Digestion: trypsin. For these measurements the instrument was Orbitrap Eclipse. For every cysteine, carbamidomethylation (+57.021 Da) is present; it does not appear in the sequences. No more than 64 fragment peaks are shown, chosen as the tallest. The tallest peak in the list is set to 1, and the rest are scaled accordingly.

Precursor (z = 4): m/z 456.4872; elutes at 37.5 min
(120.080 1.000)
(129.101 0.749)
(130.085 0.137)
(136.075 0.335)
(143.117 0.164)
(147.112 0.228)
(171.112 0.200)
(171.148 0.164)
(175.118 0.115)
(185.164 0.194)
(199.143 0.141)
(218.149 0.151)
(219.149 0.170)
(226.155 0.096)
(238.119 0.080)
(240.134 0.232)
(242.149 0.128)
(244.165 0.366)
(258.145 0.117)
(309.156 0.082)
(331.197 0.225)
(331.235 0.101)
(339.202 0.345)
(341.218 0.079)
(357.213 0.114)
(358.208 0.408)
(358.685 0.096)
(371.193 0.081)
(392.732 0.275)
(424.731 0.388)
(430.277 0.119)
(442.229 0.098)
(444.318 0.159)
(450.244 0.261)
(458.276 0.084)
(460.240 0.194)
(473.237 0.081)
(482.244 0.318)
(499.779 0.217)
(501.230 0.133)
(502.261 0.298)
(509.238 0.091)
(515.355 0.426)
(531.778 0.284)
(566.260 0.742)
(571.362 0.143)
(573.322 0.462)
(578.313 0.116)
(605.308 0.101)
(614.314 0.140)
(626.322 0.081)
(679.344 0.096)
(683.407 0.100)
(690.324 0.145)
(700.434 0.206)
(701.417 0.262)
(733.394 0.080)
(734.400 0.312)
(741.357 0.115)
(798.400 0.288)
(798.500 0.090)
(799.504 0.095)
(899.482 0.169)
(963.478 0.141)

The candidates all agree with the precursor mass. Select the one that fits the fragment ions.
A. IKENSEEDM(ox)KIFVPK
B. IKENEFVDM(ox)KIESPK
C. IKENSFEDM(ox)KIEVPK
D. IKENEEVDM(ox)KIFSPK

The answer is B. Matches (b and y ions) = 3 for A, 12 for B, 3 for C and 5 for D.

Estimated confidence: high
Assigned peaks: 120.08 [imm(F)], 129.10 [y1-H2O], 130.09 [y1-NH3], 147.11 [y1], 226.16 [y2-H2O], 244.17 [y2], 331.20 [y3], 392.73 [y7-CH4SO 2+], 424.73 [y7 2+], 442.23 [y4-H2O], 450.24 [y8-CH4SO 2+], 460.24 [y4], 473.24 [y8-H2O 2+], 482.24 [y8 2+], 499.78 [y9-CH4SO 2+], 501.23 [internal KENE], 531.78 [y9 2+], 573.32 [y5], 605.31 [y10 2+], 614.31 [b5], 683.41 [y6-H2O], 701.42 [y6], 899.48 [y8-CH4SO], 963.48 [y8]
Likely co-fragmented peptide: IVQQLLAK, 2+, precursor 456.80. Ions: 218.15 [y2], 331.24 [y3], 341.22 [b3], 444.32 [y4], 700.43 [y6], 799.50 [y7]